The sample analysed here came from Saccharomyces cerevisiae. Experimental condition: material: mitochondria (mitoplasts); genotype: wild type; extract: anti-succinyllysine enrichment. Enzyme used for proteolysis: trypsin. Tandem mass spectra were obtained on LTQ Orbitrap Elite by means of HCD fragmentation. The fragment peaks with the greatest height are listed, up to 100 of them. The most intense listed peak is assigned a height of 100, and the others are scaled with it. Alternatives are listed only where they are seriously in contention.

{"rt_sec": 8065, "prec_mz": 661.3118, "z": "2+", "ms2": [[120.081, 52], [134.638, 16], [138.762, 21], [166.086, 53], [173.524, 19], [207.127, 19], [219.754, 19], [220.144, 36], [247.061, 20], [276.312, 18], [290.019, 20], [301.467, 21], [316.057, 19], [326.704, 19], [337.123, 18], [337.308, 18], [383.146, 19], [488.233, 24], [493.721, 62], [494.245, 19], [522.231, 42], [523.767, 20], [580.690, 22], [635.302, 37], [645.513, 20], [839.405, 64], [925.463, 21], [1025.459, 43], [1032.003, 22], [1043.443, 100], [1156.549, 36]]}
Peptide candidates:
- TGTK(+100.02)FGFM(+15.99)GLF (prob. 90%)
Calculated mass: 1320.6060 Da
Matched intensity: 55%
Protein match: Dihydrolipoyllysine-residue succinyltransferase component of 2-oxoglutarate dehydrogenase complex, mitochondrial (KGD2, P19262)
Residues: 287-297
Organism: Saccharomyces cerevisiae
Neutral mass: 1320.609 Da
Specificity: one end was not made by the enzyme
What each peak is: immonium F at 120.081 | y1 at 166.086 | b4 at 488.233 | b8(2+) at 493.721 | b9(2+) at 522.231 | b5 at 635.302 | b7 at 839.405 | b9-H2O at 1025.459 | b9 at 1043.443 | b10 at 1156.549